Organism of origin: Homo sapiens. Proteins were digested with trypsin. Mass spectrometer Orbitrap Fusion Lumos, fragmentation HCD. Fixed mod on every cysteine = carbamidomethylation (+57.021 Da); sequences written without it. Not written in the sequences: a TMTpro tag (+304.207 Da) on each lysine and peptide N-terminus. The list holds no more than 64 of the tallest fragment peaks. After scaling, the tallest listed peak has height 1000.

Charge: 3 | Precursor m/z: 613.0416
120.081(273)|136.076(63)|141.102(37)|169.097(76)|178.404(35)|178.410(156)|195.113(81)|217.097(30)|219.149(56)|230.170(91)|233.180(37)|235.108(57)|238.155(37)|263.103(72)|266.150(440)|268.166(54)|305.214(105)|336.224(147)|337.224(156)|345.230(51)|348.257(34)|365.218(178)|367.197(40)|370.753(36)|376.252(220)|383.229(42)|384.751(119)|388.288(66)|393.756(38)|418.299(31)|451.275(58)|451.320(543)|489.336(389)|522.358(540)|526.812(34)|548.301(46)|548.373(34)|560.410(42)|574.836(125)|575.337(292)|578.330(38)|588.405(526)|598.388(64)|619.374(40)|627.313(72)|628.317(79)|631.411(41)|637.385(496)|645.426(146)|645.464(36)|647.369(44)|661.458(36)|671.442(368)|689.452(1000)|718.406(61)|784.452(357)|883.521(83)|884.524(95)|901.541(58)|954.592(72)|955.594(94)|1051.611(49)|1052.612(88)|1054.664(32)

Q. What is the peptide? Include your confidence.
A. ALVTPPAVFDAK
Certainty: 0.99

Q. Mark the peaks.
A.
mz,ion
451.320,y(1)
522.358,y(2)
637.385,y(3)
784.452,y(4)
883.521,y(5)
1051.611,y(7)
574.836,y(8)++
376.252,b(1)
489.336,b(2)
588.405,b(3)
689.452,b(4)
954.592,b(7)
619.374,y(3)-H2O
671.442,b(4)-H2O
348.257,a(1)
560.410,a(3)
661.458,a(4)
141.102,int PA-CO
169.097,int PA
195.113,int PP
235.108,int FD-CO
263.103,int FD
266.150,int PPA
268.166,int PAV
365.218,int PPAV
367.197,int TPPA
627.313,int PPAVFD
120.081,Imm-F
305.214,tag ion

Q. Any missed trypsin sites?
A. Zero.

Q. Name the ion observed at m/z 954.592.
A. Ion: b(7). m/z: 954.592. Corresponds to the first 7 residues (ALVTPPA), charge 1+.

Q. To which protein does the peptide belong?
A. Annexin A3 (ANXA3, P12429), residues 86 to 97.

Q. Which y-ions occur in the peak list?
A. y1, y2, y3, y4, y5, y7 and y8.